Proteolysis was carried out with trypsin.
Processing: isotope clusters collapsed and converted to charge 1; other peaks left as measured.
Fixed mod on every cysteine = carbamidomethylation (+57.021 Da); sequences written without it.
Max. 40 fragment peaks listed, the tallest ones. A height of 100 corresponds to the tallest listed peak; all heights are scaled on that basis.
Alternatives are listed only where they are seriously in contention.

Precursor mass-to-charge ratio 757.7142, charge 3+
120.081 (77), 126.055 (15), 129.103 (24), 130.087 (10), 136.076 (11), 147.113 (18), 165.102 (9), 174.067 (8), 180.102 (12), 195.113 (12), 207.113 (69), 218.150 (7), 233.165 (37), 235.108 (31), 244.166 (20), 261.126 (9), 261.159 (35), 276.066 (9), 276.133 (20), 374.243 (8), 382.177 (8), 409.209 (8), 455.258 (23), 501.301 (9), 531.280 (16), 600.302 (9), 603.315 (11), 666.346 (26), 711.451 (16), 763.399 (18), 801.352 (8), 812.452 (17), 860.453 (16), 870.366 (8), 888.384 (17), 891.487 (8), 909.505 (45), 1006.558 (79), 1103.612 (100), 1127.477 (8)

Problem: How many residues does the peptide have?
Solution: Residue count: 21.

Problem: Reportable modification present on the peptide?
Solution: No reportable modification.

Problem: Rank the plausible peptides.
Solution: SFFQSTGDINAPPPPVDEKPK
Estimated probability: 99%
Other possibilities: none in contention

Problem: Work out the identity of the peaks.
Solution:
ion	m/z
F immonium	120.081
y1-18	129.103
y1-17	130.087
y1	147.113
PP internal	195.113
a2	207.113
b2	235.108
y2	244.166
FQ internal	276.133
b3	382.177
PPVD internal	409.209
y8(2+)	455.258
y4	501.301
PPPPVD internal	603.315
PPVDEK internal	666.346
y7	812.452
b8	870.366
y8-18	891.487
y8	909.505
y9	1006.558
y10	1103.612

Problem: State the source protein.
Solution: RNA polymerase II subunit A C-terminal domain phosphatase (LOC118265705, A0A2H1VB77, Spodoptera frugiperda), residues 285 to 305 (shared; other genes: 1).